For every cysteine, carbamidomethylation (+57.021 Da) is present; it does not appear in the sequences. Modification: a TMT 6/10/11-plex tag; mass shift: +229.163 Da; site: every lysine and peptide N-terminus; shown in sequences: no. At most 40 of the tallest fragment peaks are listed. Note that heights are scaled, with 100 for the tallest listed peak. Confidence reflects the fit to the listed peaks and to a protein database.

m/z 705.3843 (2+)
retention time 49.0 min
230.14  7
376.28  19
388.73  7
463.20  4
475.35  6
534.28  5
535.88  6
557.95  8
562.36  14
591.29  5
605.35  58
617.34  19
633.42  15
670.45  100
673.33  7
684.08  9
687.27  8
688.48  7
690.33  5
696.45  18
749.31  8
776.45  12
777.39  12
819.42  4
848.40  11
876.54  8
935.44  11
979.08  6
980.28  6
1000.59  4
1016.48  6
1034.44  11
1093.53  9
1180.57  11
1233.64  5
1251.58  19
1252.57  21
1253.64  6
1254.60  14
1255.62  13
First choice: SGCGWASVK (0.99)
Bond coverage: 7 of 8
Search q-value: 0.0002
Species: Homo sapiens
Observed mass: 1408.754 Da
Peak identities:
y1	376.28
y2	475.35
y3	562.36
y4	633.42
y5	819.42
y6	876.54
y8	1093.53
b3	534.28
b4	591.29
b5	777.39
b6	848.40
b7	935.44
b8	1034.44
b8-H2O	1016.48
parent-H2O++	696.45

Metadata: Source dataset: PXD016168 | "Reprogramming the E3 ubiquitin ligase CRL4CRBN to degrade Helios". This sample is of Homo sapiens origin. Sample conditions: run type: fraction series; strain: Jurkat; material: cells; health: T-cell acute lymphoblastic leukemia cell line; time: 4 hours; tmt channels: vehicle (DMSO) x3, ALV1 1 µM, ALV2 1 µM; fraction: 4. Digested with trypsin. For these measurements the instrument was Orbitrap Fusion Lumos and fragmentation was done by CID. Fragment tolerance: 0.5 m/z.